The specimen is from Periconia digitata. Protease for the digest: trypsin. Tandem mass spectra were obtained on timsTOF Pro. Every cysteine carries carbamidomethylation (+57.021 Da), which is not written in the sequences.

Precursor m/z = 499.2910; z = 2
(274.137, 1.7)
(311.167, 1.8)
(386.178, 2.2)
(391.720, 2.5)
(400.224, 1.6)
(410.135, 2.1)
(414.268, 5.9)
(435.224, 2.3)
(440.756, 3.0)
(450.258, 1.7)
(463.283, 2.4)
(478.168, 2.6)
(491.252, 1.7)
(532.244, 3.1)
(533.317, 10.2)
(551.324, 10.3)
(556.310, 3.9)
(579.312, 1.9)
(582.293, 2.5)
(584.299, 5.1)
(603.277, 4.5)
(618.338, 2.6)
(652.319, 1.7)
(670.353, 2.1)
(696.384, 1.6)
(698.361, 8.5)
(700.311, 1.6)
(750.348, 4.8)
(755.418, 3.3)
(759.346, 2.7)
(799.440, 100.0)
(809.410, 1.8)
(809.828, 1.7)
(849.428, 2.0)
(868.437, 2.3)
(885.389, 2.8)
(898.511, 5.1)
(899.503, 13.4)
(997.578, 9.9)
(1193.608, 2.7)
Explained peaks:
386.178	int. TFH
400.224	y(7) 2+
414.268	y(4)
440.756	y(8)-H2O 2+
551.324	y(5)
799.440	y(7)
898.511	y(8)
997.578	prec
Candidate: VVTFHPIGK
Est. probability: 0.99
Also possible: none close
Modifications: none; Formula: C48H76N12O11; Precursor error: -8.2 ppm; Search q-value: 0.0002; Protein match: Xanthine/uracil permease (PDIGIT_LOCUS3435, A0A9W4XFX2); Taxon: Periconia digitata; Precursor neutral mass: 996.567 Da